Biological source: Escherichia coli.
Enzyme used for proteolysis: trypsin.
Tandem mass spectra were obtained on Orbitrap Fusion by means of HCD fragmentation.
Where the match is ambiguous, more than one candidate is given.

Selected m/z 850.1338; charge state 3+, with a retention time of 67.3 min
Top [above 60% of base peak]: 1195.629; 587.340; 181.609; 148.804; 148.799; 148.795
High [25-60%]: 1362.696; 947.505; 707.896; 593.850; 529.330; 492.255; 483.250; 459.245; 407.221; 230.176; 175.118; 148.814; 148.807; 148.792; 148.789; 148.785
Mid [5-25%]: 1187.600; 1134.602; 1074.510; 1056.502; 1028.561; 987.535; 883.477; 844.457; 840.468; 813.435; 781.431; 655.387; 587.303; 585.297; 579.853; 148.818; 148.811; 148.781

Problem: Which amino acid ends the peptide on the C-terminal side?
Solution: Arginine, i.e. R.

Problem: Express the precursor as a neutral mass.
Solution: Take the m/z, subtract 1.00728, multiply what remains by 3, and you get 2547.380 Da.

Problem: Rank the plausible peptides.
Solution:
1. [TMT6plex]-NDQLK[TMT6plex]EPMFFGQPVNVAR	secure, 99%

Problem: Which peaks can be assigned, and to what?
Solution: 175.118 [y1]; 655.387 [y6]; 840.468 [y8]; 987.535 [y9]; 1134.602 [y10]; 1362.696 [y12]; 459.245 [b2]; 587.303 [b3]; 529.330 [b5++]; 593.850 [b6++]; 707.896 [b8++]; 781.431 [b9++]; 883.477 [b11++]; 947.505 [b12++]; 844.457 [parent-NH3+++]

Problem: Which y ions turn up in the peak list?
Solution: y1, y6, y8, y9, y10 and y12.

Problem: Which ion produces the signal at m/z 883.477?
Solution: The peak at m/z 883.477 comes from b11++, that is, the first 11 residues (NDQLKEPMFFG), charge 2+.

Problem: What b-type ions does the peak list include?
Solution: b2, b3, b5, b6, b8, b9, b11 and b12.

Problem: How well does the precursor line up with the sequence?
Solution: By calculation the m/z is 850.1297, which means an error of +4.8 ppm.